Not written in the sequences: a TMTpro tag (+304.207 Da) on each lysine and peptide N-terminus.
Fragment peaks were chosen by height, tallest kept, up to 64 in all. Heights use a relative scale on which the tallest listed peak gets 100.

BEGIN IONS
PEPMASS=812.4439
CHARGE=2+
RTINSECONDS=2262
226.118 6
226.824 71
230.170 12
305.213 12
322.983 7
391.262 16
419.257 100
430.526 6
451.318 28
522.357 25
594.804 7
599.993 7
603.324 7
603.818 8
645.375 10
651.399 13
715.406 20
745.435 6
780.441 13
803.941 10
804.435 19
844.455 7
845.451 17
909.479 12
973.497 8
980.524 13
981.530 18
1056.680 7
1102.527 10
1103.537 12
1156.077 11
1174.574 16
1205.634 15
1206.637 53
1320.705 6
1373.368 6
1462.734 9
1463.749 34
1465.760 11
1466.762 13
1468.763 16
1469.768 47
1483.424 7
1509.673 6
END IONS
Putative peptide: NPQAEEEAK
Match confidence: secure
Other possibilities: none
PTMs: only the fixed ones
Molecular formula: C57[13C]14H116N14[15N]4O24
Precursor error: -1.8 ppm
Share of listed intensity explained: 44%
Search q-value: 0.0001
Organism: Bdellovibrio bacteriovorus
Measured neutral mass: 1622.873 Da
Order not shown by the fragments: P2-Q3
Ions assigned: y1 = 451.318; y2 = 522.357; y3 = 651.399; y4 = 780.441; y5 = 909.479; y6 = 980.524; y8 = 1205.634; y8^2 = 603.324; b1 = 419.257; b4 = 715.406; b5 = 844.455; b6 = 973.497; b7 = 1102.527; y8-NH3^2 = 594.804; a1 = 391.262; p-NH3^2 = 803.941; PQ internal = 226.118; intact tag = 305.213; b7 13C = 1103.537

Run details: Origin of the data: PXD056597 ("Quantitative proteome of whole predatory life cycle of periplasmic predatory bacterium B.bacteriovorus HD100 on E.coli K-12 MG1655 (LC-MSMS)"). Organism: Bdellovibrio bacteriovorus HD100. The enzyme used for digestion was trypsin. Mass spectrometer used: Orbitrap Fusion Lumos.